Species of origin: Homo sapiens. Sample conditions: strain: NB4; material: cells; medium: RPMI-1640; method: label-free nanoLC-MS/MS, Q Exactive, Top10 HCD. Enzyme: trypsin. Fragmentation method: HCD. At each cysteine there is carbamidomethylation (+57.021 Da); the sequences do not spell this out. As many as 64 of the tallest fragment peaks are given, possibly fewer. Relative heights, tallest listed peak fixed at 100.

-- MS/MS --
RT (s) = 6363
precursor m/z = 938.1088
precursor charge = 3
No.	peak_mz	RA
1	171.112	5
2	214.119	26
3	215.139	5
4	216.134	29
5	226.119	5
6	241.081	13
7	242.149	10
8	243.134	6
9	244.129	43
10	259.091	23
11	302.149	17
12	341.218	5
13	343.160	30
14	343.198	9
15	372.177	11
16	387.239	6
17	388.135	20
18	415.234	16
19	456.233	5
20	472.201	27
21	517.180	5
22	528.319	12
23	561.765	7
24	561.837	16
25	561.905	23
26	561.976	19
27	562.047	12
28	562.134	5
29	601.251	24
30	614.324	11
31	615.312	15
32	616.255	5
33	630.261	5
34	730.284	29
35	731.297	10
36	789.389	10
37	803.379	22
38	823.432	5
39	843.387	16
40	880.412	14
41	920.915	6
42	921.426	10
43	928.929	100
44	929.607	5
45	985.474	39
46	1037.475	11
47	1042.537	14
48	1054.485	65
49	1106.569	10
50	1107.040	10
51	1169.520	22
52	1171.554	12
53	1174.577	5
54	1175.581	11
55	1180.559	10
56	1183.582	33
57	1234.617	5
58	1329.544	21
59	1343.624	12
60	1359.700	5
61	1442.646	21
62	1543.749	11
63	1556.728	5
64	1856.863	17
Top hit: [Carbamyl]-GIEEEEILPGFILCDPNNLCHSGR [near certain, 99%]
Modifications: carbamylation on the N-terminus; Intensity explained: 58%; Taxon: Homo sapiens; Precursor neutral mass: 2811.305 Da; Residues the ladder does not order: G1-I2, G10-I12, P16-L19, H21-R24
Assignments:
456.233: y4
616.255: y5
1054.485: y9
1169.520: y10
1329.544: y11
1442.646: y12
880.412: y15²⁺
1856.863: y16
928.929: y16²⁺
985.474: y17²⁺
214.119: b2
343.160: b3
472.201: b4
601.251: b5
730.284: b6
843.387: b7
302.149: y3-NH3
1037.475: y9-NH3
215.139: IE-CO internal
241.081: EE-H2O internal
243.134: IE internal
259.091: EE internal
372.177: IEE internal
388.135: EEE internal
415.234: LPGF internal
517.180: EEEE internal
528.319: PGFIL internal